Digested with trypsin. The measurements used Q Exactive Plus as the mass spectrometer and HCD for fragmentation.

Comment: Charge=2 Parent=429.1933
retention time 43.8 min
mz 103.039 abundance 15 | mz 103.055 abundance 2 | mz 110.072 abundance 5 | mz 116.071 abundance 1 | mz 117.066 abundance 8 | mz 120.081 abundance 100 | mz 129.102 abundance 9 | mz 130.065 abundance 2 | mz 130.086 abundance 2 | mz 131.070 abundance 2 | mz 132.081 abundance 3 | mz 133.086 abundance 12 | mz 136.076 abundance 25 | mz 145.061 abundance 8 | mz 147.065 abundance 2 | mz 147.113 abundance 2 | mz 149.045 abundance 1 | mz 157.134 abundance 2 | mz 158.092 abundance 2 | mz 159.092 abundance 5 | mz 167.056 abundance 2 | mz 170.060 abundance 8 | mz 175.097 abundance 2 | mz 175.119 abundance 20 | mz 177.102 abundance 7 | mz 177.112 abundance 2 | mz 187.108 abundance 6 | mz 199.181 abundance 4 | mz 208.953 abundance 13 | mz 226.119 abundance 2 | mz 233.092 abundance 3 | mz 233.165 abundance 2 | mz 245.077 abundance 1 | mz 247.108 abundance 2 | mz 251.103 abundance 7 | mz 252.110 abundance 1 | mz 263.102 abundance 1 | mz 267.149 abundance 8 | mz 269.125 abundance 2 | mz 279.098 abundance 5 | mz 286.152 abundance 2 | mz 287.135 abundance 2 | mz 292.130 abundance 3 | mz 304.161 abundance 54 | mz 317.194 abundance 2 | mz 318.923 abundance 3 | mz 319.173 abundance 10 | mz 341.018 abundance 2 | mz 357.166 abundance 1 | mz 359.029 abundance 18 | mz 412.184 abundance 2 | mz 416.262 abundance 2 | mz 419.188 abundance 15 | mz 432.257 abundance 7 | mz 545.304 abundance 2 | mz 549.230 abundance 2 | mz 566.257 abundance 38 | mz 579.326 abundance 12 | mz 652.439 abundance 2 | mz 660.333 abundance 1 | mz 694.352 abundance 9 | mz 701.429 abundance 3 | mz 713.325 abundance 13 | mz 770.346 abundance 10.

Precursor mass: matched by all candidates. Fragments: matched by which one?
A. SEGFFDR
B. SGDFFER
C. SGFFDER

SGFFDER, candidate C. In terms of matched b and y ions, the counts are 2 for A, 6 for B and 9 for C.

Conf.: 0.99
What each peak is:
mz,ion
117.066,a_2
120.081,imm(F)
145.061,b_2
158.092,y_1-NH3
175.119,y_1
245.077,internal-DE
263.102,internal-FD
286.152,y_2-H2O
287.135,y_2-NH3
292.130,b_3
304.161,y_2
357.166,y_5 2+
419.188,y_3
549.230,y_4-NH3
566.257,y_4
713.325,y_5
770.346,y_6